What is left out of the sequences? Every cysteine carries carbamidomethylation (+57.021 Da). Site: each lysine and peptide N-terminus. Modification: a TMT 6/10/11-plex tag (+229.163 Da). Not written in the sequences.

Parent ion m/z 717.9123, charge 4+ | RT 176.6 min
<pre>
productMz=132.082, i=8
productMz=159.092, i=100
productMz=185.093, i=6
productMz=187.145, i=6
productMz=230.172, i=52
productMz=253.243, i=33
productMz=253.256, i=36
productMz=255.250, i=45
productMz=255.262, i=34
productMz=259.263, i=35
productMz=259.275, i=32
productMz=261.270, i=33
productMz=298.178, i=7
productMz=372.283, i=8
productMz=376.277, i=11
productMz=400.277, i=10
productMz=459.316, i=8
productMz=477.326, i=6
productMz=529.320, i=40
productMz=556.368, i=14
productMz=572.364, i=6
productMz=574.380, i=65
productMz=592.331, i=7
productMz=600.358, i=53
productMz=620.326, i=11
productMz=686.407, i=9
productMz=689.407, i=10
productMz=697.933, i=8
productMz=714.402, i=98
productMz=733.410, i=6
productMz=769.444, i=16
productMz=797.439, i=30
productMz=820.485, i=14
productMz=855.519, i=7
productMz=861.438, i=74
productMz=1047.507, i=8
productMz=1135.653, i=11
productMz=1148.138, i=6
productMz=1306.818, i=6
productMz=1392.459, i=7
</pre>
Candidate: GIEANM(ox)WLTTLSFIKDPTK
Chance of being right: 99%
Runners-up: none found
Modified residues: oxidation on M6; Molecular formula: C123[13C]12H217N26[15N]3O36S; Calculated mass: 2867.6075 Da; Explained intensity: 62%; Bond coverage: 10 of 18; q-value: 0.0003; Protein: Vitellogenin domain-containing protein (MGAL_10B076141, A0A8B6HLJ4); Residues: 405-423; Protein's organism: Mytilus galloprovincialis
Fragment assignments: 376.277 [y1] | 477.326 [y2] | 574.380 [y3] | 689.407 [y4] | 1306.818 [y7] | 400.277 [b2] | 529.320 [b3] | 600.358 [b4] | 714.402 [b5] | 861.438 [b6] | 1148.138 [b16^2+] | 459.316 [y2-18] | 556.368 [y3-18] | 797.439 [b6-64] | 372.283 [a2] | 572.364 [a4] | 686.407 [a5] | 159.092 [imm. W] | 230.172 [cleaved tag]

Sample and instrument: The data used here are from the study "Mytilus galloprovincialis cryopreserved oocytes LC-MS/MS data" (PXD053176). Origin (species): Mytilus galloprovincialis. The sample: material: oocytes; multiplexed conditions: seawater control, DMSO 1.5 M, ethylene glycol 1.5 M, each cryoprotectant with flash freezing or monitored slow freezing; fraction: 8. Proteolytic enzyme: trypsin. Measured on LTQ Orbitrap Elite.